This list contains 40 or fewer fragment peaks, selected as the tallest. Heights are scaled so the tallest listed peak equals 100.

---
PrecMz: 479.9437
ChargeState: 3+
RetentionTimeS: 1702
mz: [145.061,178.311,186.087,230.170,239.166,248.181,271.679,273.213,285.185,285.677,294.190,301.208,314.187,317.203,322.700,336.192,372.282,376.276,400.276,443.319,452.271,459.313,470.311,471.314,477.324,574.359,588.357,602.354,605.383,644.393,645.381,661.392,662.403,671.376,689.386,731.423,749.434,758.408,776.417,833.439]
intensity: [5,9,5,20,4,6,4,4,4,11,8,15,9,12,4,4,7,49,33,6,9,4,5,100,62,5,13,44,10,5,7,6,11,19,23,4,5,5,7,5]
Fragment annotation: 376.28 y1, 477.32 y2, 239.17 y2^2, 605.38 y3, 662.40 y4, 749.43 y5, 301.21 b1, 400.28 b2, 471.31 b3, 602.35 b4, 689.39 b5, 776.42 b6, 833.44 b7, 459.31 y2-H2O, 588.36 y3-NH3, 294.19 y3-H2O^2, 644.39 y4-H2O, 645.38 y4-NH3, 322.70 y4-H2O^2, 731.42 y5-H2O, 671.38 b5-H2O, 758.41 b6-H2O, 273.21 a1, 372.28 a2, 443.32 a3, 574.36 a4, 661.39 a5, 145.06 internal-SG, 186.09 internal-GQ, 230.17 cleaved tag
Best hit: (tmt)-AVAMSSGQTK(tmt) (confidence 0.99)
Mods: a TMT 6/10/11-plex tag on the N-terminus and a TMT 6/10/11-plex tag on K10
Chemical formula: C55[13C]8H110N14[15N]2O19S
Monoisotopic mass: 1436.8063 Da
Precursor neutral mass: 1436.809 Da
Peptide ends: one end was not made by the enzyme
Order not fixed by the main ion series: none

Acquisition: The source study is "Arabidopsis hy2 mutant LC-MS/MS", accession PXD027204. Material from Arabidopsis thaliana was analysed. Sample conditions: strain: Col-4; material: seedlings; genotype: wild type; medium: half-strength Murashige and Skoog, 1% sucrose, agar; fraction: 5. Protease used: trypsin. The peptide ions were fragmented by HCD; the mass spectrometer was Orbitrap Fusion Lumos.